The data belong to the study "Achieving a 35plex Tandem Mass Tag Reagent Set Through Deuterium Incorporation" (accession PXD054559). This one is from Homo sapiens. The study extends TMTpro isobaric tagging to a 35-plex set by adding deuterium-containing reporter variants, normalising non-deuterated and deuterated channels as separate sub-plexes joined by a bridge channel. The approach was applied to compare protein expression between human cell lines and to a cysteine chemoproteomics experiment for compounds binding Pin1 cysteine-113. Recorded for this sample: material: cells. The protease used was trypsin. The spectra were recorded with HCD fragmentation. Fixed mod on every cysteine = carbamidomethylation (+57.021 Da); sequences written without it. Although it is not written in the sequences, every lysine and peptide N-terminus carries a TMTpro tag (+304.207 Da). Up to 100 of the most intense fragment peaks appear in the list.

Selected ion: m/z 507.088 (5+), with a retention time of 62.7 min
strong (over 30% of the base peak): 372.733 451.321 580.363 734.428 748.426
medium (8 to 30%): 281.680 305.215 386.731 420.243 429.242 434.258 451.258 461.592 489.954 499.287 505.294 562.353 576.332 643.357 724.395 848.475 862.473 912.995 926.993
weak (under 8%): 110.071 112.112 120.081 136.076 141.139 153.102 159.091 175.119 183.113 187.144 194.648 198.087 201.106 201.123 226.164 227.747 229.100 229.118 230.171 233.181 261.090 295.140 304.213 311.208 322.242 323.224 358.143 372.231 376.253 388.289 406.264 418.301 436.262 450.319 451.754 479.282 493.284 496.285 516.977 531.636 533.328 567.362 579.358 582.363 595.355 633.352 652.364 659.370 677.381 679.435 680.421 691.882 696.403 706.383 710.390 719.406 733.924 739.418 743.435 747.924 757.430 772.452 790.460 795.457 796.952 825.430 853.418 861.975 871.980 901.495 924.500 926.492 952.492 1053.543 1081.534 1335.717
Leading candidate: no peptide assigned
Measured neutral mass: 2530.404 Da